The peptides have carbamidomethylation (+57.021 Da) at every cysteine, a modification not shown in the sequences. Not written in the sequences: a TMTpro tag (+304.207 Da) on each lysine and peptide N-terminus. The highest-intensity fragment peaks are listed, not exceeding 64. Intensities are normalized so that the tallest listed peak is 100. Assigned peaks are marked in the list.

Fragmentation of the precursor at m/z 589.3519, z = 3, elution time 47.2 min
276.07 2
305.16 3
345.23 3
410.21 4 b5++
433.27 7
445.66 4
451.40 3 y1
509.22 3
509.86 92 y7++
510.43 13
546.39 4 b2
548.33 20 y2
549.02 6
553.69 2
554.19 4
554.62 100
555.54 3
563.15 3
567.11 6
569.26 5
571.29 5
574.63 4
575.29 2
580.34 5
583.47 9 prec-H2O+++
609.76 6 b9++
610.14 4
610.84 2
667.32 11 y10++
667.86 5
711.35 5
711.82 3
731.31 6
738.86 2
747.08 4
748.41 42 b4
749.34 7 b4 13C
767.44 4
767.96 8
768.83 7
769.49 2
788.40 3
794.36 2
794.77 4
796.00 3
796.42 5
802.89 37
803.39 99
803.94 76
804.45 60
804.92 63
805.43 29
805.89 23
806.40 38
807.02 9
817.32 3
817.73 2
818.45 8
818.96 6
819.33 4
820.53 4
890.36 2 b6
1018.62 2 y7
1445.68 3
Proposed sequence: QLSDAAATRPK
Confidence: 99%
Modifications: only the fixed ones
Elemental formula: C64[13C]14H134N18[15N]4O23
Monoisotopic mass: 1765.0343 Da
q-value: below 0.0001

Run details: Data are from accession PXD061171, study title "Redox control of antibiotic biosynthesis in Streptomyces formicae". The biological source of the sample is Streptomyces formicae. Conditions of this sample: material: whole-cell biomass; medium: SFM agar; time: 5 days growth. Digestion of the proteins employed trypsin. Acquired on Orbitrap Eclipse with CID. Low-resolution MS/MS; allow 0.5 m/z on fragment masses.